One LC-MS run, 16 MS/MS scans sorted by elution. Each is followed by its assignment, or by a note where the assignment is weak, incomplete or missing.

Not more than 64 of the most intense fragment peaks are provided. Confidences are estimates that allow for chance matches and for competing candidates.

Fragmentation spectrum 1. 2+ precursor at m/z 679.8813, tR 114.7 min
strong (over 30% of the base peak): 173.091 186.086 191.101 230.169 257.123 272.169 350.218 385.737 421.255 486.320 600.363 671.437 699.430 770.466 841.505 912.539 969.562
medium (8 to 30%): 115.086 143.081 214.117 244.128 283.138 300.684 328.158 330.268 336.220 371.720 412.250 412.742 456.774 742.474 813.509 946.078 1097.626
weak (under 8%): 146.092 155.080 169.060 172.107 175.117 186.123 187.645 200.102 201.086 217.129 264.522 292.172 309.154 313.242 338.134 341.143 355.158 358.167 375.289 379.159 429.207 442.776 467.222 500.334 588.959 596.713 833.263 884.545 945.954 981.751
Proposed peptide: K[TMT6plex]QNVAAAGQATA
Posterior probability: 0.95
Elemental formula: C54[13C]4H100N17[15N]O19 | Calculated mass: 1357.7517 Da | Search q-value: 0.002 | Precursor neutral mass: 1357.748 Da
Peak labels:
- internal AA-CO, 115.086
- internal AA, 143.081
- internal QA-CO, 172.107
- y2-H2O, 173.091
- internal GQ, 186.086
- internal NV-CO, 186.123
- y2, 191.101
- internal QA, 200.102
- internal NV, 214.117
- cleaved tag, 230.169
- y3-H2O, 244.128
- internal AGQ, 257.123
- internal AAGQ, 328.158
- a1, 330.268
- internal GQAT, 358.167
- b6-H2O(2+), 412.250
- b6-NH3(2+), 412.742
- b6(2+), 421.255
- y5-H2O, 429.207
- b7(2+), 456.774
- b2, 486.320
- b3, 600.363
- a4, 671.437
- b4, 699.430
- a5, 742.474
- b5, 770.466
- a6, 813.509
- b6, 841.505
- a7, 884.545
- b7, 912.539
- b8, 969.562
- b9, 1097.626

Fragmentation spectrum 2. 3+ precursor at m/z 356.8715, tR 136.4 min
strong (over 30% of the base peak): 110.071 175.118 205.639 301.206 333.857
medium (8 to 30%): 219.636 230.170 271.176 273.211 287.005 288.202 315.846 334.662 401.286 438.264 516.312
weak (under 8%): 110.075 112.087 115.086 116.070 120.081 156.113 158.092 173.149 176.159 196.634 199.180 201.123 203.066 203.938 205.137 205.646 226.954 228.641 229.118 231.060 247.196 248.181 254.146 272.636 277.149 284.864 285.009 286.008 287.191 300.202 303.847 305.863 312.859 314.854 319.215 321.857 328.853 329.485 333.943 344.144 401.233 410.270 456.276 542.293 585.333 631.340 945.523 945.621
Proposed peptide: [TMT6plex]-AHN[Deamidated]DLIR
Posterior probability: 0.99
Elemental formula: C43[13C]4H78N13[15N]O14 | Calculated mass: 1067.5926 Da | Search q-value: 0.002 | Precursor neutral mass: 1067.593 Da
Peak labels:
- Imm-H, 110.071
- Imm-R-NH3, 112.087
- y1-NH3, 158.092
- y1, 175.118
- internal DL-CO, 201.123
- internal N[Deamidated]D-CO, 203.066
- b2(2+), 219.636
- internal DL, 229.118
- cleaved tag, 230.170
- internal N[Deamidated]D, 231.060
- y2-NH3, 271.176
- a1, 273.211
- b3(2+), 277.149
- y2, 288.202
- b1, 301.206
- b4(2+), 334.662
- internal N[Deamidated]DL, 344.144
- y3, 401.286
- a2, 410.270
- b2, 438.264
- y4, 516.312
- y5, 631.340

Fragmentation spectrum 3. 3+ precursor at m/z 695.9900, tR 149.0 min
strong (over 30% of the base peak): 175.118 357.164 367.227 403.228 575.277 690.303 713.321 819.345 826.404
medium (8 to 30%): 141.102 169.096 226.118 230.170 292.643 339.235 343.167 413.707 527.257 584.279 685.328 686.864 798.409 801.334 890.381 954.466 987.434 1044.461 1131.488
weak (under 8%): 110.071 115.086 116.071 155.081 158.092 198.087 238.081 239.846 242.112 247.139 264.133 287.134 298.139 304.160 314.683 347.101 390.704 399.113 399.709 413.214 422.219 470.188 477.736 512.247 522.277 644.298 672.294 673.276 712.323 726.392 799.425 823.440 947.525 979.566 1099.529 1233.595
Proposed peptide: [TMT6plex]-HC[Carbamidomethyl]GELQSGPAEDGDVER selected as M+1
Posterior probability: 0.99
Elemental formula: C81[13C]4H134N25[15N]O33S | Calculated mass: 2083.9432 Da | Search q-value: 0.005 | Precursor neutral mass: 2084.948 Da (M+1 peak)
Peak labels:
- Imm-H, 110.071
- internal PA-CO, 141.102
- internal GP, 155.081
- y1-NH3, 158.092
- internal PA, 169.096
- y1, 175.118
- internal GPA, 226.118
- cleaved tag, 230.170
- internal SGP, 242.112
- b2(2+), 264.133
- y2-NH3, 287.134
- b3(2+), 292.643
- internal PAE, 298.139
- y2, 304.160
- a1, 339.235
- internal C[Carbamidomethyl]GE, 347.101
- b4(2+), 357.164
- b1, 367.227
- y3, 403.228
- b5(2+), 413.707
- internal PAEDG, 470.188
- b6(2+), 477.736
- b7-H2O(2+), 512.247
- b2, 527.257
- y5, 575.277
- b3, 584.279
- y6-H2O, 672.294
- y6-NH3, 673.276
- a4, 685.328
- y6, 690.303
- b4, 713.321
- a5, 798.409
- y7-H2O, 801.334
- y7, 819.345
- b5, 826.404
- y8, 890.381
- b6, 954.466
- y9, 987.434
- y10, 1044.461
- y11, 1131.488

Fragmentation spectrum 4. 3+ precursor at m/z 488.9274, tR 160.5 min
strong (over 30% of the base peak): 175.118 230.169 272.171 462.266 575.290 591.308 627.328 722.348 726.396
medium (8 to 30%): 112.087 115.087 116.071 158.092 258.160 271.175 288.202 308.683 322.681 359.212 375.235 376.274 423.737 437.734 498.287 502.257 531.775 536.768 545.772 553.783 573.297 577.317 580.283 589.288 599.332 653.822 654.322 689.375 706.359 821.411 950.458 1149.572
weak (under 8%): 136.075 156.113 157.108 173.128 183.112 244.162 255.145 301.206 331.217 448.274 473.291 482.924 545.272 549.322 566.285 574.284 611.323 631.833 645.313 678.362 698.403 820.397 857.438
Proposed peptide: unidentified
Precursor neutral mass: 1463.760 Da

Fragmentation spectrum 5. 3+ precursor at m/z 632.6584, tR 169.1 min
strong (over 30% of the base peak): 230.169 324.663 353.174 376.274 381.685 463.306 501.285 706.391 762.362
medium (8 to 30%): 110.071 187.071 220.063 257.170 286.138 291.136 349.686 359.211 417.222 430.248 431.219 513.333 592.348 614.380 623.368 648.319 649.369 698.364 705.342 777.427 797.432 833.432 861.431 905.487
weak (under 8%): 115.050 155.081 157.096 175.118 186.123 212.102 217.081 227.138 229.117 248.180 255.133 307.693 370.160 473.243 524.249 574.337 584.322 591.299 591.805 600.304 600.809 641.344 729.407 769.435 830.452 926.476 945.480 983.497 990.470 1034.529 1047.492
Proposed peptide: [TMT6plex]-EAAM[Oxidation]GGVEGAAGGESK[TMT6plex] selected as M+1
Posterior probability: 0.99
Elemental formula: C72[13C]8H133N19[15N]2O29S | Calculated mass: 1893.9508 Da | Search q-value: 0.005 | Precursor neutral mass: 1894.953 Da (M+1 peak)
Peak labels:
- internal GG, 115.050
- internal GV, 157.096
- internal EG, 187.071
- internal ES, 217.081
- internal VE, 229.117
- cleaved tag, 230.169
- internal GVE, 286.138
- b1, 359.211
- y1, 376.274
- b2, 430.248
- y2, 463.306
- b3, 501.285
- y3-H2O, 574.337
- b4-CH4SO, 584.322
- y3, 592.348
- b5-CH4SO, 641.344
- b4, 648.319
- y4, 649.369
- b6-CH4SO, 698.364
- b5, 705.342
- y5, 706.391
- b6, 762.362
- y6, 777.427
- b7-CH4SO, 797.432
- y7-H2O, 830.452
- a7, 833.432
- b7, 861.431
- y8, 905.487
- b8-CH4SO, 926.476
- b9-CH4SO, 983.497
- b8, 990.470
- y9, 1034.529
- b9, 1047.492

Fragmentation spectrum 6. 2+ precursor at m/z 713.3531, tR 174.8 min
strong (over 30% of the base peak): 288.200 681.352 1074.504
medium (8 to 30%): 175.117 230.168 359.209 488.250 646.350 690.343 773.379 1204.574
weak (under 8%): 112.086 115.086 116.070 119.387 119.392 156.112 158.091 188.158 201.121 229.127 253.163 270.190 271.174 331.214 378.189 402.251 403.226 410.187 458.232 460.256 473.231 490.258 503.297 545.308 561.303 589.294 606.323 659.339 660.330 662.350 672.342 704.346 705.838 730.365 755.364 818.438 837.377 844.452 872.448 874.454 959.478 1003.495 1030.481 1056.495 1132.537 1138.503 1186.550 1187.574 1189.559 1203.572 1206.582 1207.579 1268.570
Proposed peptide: [TMT6plex]-EETTM[Oxidation]VSDLR
Posterior probability: 0.90
Elemental formula: C55[13C]4H101N14[15N]O23S | Calculated mass: 1424.7020 Da | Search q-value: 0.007 | Precursor neutral mass: 1424.692 Da
Peak labels:
- Imm-R-NH3, 112.086
- y1-NH3, 158.091
- y1, 175.117
- cleaved tag, 230.168
- y2-H2O, 270.190
- y2-NH3, 271.174
- y2, 288.200
- a1, 331.214
- b1, 359.209
- y3, 403.226
- a2, 460.256
- y4-NH3, 473.231
- b2, 488.250
- y4, 490.258
- a3, 561.303
- b3, 589.294
- a4, 662.350
- parent-CH4SO(2+), 681.352
- b4, 690.343
- parent-H2O(2+), 704.346
- b5-CH4SO, 773.379
- b5, 837.377
- b6-CH4SO, 872.448
- y8-CH4SO, 874.454
- b7-CH4SO, 959.478
- y9-CH4SO, 1003.495
- b8-CH4SO, 1074.504
- b8, 1138.503

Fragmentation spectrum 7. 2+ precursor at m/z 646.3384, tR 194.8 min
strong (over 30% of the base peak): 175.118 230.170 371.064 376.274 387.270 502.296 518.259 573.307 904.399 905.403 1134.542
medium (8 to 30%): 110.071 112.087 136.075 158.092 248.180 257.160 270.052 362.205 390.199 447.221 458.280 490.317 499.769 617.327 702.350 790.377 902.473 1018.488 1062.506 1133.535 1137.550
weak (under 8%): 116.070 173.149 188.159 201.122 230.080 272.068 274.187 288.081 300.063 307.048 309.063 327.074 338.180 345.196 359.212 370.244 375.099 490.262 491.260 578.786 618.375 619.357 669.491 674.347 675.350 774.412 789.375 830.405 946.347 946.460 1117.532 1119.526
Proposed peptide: [TMT6plex]-C[Carbamidomethyl]GAVGDDLVR selected as M+1
Posterior probability: 0.99
Elemental formula: C50[13C]4H92N15[15N]O18S | Calculated mass: 1289.6601 Da | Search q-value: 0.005 | Precursor neutral mass: 1290.662 Da (M+1 peak)
Peak labels:
- Imm-R-NH3, 112.087
- y1-NH3, 158.092
- y1, 175.118
- cleaved tag, 230.170
- y2-NH3, 257.160
- y2, 274.187
- internal GDD, 288.081
- a1, 362.205
- y3-NH3, 370.244
- y3, 387.270
- b1, 390.199
- b2, 447.221
- a3, 490.262
- y4, 502.296
- b3, 518.259
- b4, 617.327
- b5, 674.347
- b5 13C, 675.350
- b6, 789.375
- b6 13C, 790.377
- b7, 904.399
- b7 13C, 905.403

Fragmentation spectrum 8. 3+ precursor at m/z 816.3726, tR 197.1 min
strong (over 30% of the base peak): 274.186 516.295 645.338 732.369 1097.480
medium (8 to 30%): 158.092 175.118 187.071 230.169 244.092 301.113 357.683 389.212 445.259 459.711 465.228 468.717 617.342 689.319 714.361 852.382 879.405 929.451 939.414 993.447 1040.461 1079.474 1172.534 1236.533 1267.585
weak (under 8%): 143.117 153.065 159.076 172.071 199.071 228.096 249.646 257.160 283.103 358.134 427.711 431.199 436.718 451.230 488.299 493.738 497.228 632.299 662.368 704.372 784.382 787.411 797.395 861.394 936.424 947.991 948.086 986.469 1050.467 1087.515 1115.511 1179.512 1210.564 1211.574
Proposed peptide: [TMT6plex]-GGTAESM[Oxidation]GGGEGLGTSYGNEDVR selected as M+1
Posterior probability: 0.99
Elemental formula: C95[13C]4H157N28[15N]O41S | Calculated mass: 2445.0917 Da | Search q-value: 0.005 | Precursor neutral mass: 2446.096 Da (M+1 peak)
Peak labels:
- y1-NH3, 158.092
- internal GT, 159.076
- internal GN, 172.071
- y1, 175.118
- internal GE, 187.071
- cleaved tag, 230.169
- internal NE, 244.092
- y2-NH3, 257.160
- y2, 274.186
- internal GNE-H2O, 283.103
- internal GNE, 301.113
- y3, 389.212
- b3, 445.259
- a4, 488.299
- b4, 516.295
- a5, 617.342
- y5, 632.299
- b5, 645.338
- y6, 689.319
- a6, 704.372
- b6-H2O, 714.361
- b6, 732.369
- y7, 852.382
- b7-H2O, 861.394
- b7, 879.405
- b9-CH4SO, 929.451
- b8, 936.424
- y8, 939.414
- b10-CH4SO, 986.469
- b9, 993.447
- y9, 1040.461
- b10, 1050.467
- y10-H2O, 1079.474
- y10, 1097.480
- b11-CH4SO, 1115.511
- b12-CH4SO, 1172.534
- b11, 1179.512
- y11, 1210.564
- y11 13C, 1211.574
- b12, 1236.533
- y12, 1267.585

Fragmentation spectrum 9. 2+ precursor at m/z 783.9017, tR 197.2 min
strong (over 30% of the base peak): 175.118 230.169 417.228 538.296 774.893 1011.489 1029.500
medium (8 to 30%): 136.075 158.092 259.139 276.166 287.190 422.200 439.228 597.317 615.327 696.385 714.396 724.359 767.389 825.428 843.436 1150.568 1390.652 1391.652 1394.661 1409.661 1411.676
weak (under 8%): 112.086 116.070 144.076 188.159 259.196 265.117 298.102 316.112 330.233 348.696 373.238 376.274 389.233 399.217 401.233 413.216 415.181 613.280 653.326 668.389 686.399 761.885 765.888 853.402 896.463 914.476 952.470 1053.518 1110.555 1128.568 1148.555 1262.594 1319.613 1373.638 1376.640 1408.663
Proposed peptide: [TMT6plex]-GNP[Oxidation]TVEADVYTR
Posterior probability: 0.35
Precursor neutral mass: 1565.789 Da
Peak labels:
- Imm-R-NH3, 112.086
- Imm-Y, 136.075
- y1-NH3, 158.092
- y1, 175.118
- cleaved tag, 230.169
- y2-NH3, 259.139
- a1, 259.196
- internal YT, 265.117
- y2, 276.166
- b1, 287.190
- internal EAD-H2O, 298.102
- internal EAD, 316.112
- a2, 373.238
- b2, 401.233
- internal VEAD, 415.181
- y3-NH3, 422.200
- y3, 439.228
- y4, 538.296
- b4-H2O, 597.317
- b4, 615.327
- y5, 653.326
- a5, 686.399
- b5-H2O, 696.385
- b5, 714.396
- y6, 724.359
- parent-H2O(2+), 774.893
- b6-H2O, 825.428
- b6, 843.436
- y7, 853.402
- b7-H2O, 896.463
- b7, 914.476
- y8, 952.470
- b8-H2O, 1011.489
- b8, 1029.500
- y9, 1053.518
- b9-H2O, 1110.555
- b9, 1128.568
- y10-H2O, 1148.555
- y11-H2O, 1262.594

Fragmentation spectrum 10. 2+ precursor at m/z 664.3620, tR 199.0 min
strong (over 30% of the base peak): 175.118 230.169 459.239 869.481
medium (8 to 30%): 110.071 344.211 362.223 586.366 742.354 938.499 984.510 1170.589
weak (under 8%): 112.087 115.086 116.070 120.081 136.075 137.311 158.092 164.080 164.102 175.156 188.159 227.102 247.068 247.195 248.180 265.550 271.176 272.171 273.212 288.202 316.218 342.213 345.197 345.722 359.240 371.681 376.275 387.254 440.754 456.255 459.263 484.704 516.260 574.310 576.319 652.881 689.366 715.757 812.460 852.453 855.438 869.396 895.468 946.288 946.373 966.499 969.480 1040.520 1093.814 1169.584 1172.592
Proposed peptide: [TMT6plex]-NN[Deamidated]GPELNAIR
Posterior probability: 0.99
Elemental formula: C53[13C]4H95N16[15N]O19 | Calculated mass: 1326.7095 Da | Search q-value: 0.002 | Precursor neutral mass: 1326.709 Da
Peak labels:
- Imm-R-NH3, 112.087
- y1-NH3, 158.092
- y1, 175.118
- internal PE, 227.102
- cleaved tag, 230.169
- y2-NH3, 271.176
- y2, 288.202
- a1, 316.218
- y3-NH3, 342.213
- b1, 344.211
- y3, 359.240
- y4-NH3, 456.255
- b2, 459.239
- b3, 516.260
- y5, 586.366
- b5, 742.354
- y7, 812.460
- y8-NH3, 852.453
- b6, 855.438
- y8, 869.481
- y9-H2O, 966.499
- b7, 969.480
- y9, 984.510
- b8, 1040.520

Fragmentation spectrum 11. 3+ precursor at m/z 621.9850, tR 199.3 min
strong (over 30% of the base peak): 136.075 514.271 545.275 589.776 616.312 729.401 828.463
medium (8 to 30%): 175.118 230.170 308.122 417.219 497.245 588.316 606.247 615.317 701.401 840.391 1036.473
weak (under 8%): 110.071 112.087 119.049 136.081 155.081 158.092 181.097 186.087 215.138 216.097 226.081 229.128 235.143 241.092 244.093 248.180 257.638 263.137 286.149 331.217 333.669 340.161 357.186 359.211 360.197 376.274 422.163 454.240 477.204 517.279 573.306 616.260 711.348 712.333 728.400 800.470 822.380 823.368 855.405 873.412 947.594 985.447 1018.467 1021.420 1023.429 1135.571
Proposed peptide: no peptide assigned
Precursor neutral mass: 1862.933 Da

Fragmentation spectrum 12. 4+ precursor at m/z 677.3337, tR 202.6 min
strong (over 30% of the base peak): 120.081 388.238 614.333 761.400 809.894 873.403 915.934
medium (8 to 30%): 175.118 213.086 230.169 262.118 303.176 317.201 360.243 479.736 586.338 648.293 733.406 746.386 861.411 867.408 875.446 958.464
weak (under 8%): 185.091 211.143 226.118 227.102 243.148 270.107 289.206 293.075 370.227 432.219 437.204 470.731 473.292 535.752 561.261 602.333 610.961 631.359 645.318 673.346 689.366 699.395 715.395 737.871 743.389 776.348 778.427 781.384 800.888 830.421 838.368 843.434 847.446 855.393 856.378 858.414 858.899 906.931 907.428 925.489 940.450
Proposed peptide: [TMT6plex]-SAPEFNPDGSEK[TMT6plex]DPQSEEQR selected as M+1
Posterior probability: 0.99
Elemental formula: C108[13C]8H179N29[15N]2O43 | Calculated mass: 2704.2982 Da | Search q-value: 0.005 | Precursor neutral mass: 2705.306 Da (M+1 peak)
Peak labels:
- Imm-F, 120.081
- y1, 175.118
- internal PD-CO, 185.091
- internal PD, 213.086
- internal PQ, 226.118
- internal PE, 227.102
- cleaved tag, 230.169
- internal FN, 262.118
- internal PDG, 270.107
- a1, 289.206
- y2, 303.176
- b1, 317.201
- a2, 360.243
- b2-H2O, 370.227
- b2, 388.238
- y3, 432.219
- y7(2+), 437.204
- internal K[TMT6plex]D, 473.292
- y4, 561.261
- a4, 586.338
- internal EK[TMT6plex]D, 602.333
- y14(3+), 610.961
- b4, 614.333
- internal GSEK[TMT6plex], 631.359
- y5, 648.293
- y9(2+), 673.346
- internal SEK[TMT6plex]D, 689.366
- a5, 733.406
- y10(2+), 737.871
- b5-H2O, 743.389
- b5, 761.400
- y6, 776.348
- y11(2+), 781.384
- y12-H2O(2+), 800.888
- y12(2+), 809.894
- internal PDGSEK[TMT6plex], 843.434
- a6, 847.446
- y7-H2O, 855.393
- y7-NH3, 856.378
- b6-NH3, 858.414
- y13-NH3(2+), 858.899
- y13(2+), 867.408
- y7, 873.403
- b6, 875.446
- y14-H2O(2+), 906.931
- y14-NH3(2+), 907.428
- y14(2+), 915.934

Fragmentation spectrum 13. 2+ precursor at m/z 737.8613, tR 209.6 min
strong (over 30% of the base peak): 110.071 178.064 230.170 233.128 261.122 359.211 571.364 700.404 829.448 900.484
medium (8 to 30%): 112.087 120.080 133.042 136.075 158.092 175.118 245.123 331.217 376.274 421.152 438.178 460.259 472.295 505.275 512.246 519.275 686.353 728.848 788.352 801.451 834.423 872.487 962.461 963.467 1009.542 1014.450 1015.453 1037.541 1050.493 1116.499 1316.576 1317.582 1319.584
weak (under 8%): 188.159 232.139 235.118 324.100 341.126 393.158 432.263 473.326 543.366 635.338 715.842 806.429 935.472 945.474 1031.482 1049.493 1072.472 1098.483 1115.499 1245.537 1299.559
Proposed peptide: [TMT6plex]-ETPEFESYSR selected as M+1
Posterior probability: 0.99
Elemental formula: C62[13C]4H97N14[15N]O23 | Calculated mass: 1472.6986 Da | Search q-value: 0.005 | Precursor neutral mass: 1473.708 Da (M+1 peak)
Peak labels:
- Imm-R-NH3, 112.087
- Imm-F, 120.080
- Imm-Y, 136.075
- y1-NH3, 158.092
- y1, 175.118
- cleaved tag, 230.170
- y2-NH3, 245.123
- a1, 331.217
- b1, 359.211
- a2, 432.263
- b2, 460.259
- y4, 512.246
- b4, 686.353
- parent-NH3(2+), 728.848
- y6, 788.352
- b6, 962.461
- b6 13C, 963.467
- y8, 1014.450
- y8 13C, 1015.453
- b7-H2O, 1031.482
- b7, 1049.493
- b7 13C, 1050.493
- y9, 1115.499
- y9 13C, 1116.499

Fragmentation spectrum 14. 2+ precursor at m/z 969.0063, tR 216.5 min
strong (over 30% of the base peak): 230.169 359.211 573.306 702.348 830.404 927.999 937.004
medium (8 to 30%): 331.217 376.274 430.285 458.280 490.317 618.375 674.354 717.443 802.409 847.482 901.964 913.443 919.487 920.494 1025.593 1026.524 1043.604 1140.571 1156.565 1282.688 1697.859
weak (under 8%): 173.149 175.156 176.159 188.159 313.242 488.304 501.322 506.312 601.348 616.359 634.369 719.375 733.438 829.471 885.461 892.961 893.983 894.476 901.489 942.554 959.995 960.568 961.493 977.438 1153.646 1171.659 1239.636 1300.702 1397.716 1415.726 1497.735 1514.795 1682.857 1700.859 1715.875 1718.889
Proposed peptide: [TMT6plex]-EVDEQM[Dioxidation]LNVQNK[TMT6plex]
Posterior probability: 0.90
Elemental formula: C75[13C]8H139N19[15N]2O29S | Calculated mass: 1935.9977 Da | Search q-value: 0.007 | Precursor neutral mass: 1935.998 Da
Peak labels:
- cleaved tag, 230.169
- a1, 331.217
- b1, 359.211
- y1, 376.274
- a2, 430.285
- b2, 458.280
- y2, 490.317
- b3, 573.306
- y3-NH3, 601.348
- y3, 618.375
- a4, 674.354
- b4, 702.348
- y4, 717.443
- a5, 802.409
- b5, 830.404
- parent-H2O(2+), 959.995

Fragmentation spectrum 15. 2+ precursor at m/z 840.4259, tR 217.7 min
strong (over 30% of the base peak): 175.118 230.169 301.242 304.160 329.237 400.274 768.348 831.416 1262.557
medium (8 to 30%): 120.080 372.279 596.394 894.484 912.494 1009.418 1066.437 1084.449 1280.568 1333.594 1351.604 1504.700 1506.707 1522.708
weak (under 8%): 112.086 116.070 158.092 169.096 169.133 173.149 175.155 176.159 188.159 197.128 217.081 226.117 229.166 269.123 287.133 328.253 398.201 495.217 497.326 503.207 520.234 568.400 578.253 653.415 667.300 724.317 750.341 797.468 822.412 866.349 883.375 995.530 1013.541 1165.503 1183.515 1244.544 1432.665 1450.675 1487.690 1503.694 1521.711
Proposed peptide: unassigned
Precursor neutral mass: 1678.837 Da

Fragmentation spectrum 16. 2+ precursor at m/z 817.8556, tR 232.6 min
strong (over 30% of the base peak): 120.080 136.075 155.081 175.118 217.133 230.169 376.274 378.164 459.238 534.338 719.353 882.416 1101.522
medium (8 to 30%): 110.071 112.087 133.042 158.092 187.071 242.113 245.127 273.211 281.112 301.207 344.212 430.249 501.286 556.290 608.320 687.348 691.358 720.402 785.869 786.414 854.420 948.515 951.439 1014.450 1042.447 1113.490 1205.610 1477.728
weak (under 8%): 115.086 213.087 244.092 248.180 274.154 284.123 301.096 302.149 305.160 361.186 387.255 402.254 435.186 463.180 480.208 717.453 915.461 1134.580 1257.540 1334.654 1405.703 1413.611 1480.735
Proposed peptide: [TMT6plex]-NDPYYC[Carbamidomethyl]ASGPFD
Posterior probability: 0.99
Elemental formula: C70[13C]4H100N15[15N]O24S | Calculated mass: 1633.6922 Da | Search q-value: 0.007 | Precursor neutral mass: 1633.697 Da | Cleavage: one end was not made by the enzyme
Peak labels:
- Imm-F, 120.080
- Imm-C(cam), 133.042
- Imm-Y, 136.075
- cleaved tag, 230.169
- internal SGP, 242.113
- y2, 281.112
- internal GPF, 302.149
- b1, 344.212
- y3, 378.164
- y4, 435.186
- b2, 459.238
- b3, 556.290
- a4, 691.358
- b4, 719.353
- a5, 854.420
- b5, 882.416
- a6, 1014.450
- b6, 1042.447
- b7, 1113.490
- b9, 1257.540

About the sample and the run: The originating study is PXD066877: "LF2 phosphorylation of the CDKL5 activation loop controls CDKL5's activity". Species of origin: Chlamydomonas reinhardtii. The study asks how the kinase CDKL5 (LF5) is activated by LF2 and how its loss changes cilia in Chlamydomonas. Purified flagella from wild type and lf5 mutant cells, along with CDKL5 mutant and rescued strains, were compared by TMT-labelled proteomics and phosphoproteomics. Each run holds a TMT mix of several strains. Experimental condition: method: TMT 6-plex, Q Exactive Plus. Peptides were generated by digestion with trypsin. The method of fragmentation was HCD.